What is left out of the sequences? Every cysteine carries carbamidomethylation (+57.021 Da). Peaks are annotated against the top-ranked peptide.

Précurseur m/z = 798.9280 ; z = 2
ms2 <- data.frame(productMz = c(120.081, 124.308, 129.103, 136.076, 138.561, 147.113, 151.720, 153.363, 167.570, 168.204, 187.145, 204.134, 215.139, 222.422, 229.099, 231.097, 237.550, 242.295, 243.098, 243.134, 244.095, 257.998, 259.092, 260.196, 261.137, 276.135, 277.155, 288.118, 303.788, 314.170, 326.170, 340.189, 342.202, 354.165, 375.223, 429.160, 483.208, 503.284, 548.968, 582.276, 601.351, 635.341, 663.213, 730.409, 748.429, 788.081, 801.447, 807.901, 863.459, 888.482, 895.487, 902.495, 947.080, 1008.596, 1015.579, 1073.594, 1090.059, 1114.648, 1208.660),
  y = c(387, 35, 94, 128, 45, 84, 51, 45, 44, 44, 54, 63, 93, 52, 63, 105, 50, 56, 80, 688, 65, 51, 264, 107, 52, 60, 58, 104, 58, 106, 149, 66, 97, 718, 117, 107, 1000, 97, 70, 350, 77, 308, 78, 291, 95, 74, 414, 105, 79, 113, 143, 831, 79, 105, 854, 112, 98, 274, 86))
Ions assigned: [(147.11, "y1+ +K"), (260.20, "y2+ +L"), (375.22, "y3+ +D"), (503.28, "y4+ +Q"), (730.41, "y6+ +NI"), (801.45, "y7+ +A"), (902.50, "y8+ +T"), (1015.58, "y9+ +L"), (1114.65, "y10+ +V"), (354.17, "b3+ +[-17.0265]-QEL"), (483.21, "b4+ +E"), (582.28, "b5+ +V"), (129.10, "y1-H2O+"), (326.17, "a3+"), (187.15, "internal-LT-CO"), (215.14, "internal-LT"), (243.13, "internal-EL"), (244.10, "internal-QD"), (342.20, "internal-LEV")]
Top hit: [-17.0265]-QELEVLTANIQDLK (secure)
Molecular formula: C70H117N17O25; Precursor mass error: +0.5 ppm; Explained intensity: 63%; Bonds covered: 10 of 13; Protein: Kinetochore protein Spc25 (SPC25, Q9HBM1); Position in protein: 94-107; Order taken from the database: Q1-L3, N9-I10

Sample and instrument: Sample organism: Homo sapiens. The sample: run type: fraction series; strain: Hep3B; material: cells; health: hepatocellular carcinoma; method: Q Exactive, data-dependent LC-MS/MS; fraction: fraction 5. MS/MS fragmentation: HCD.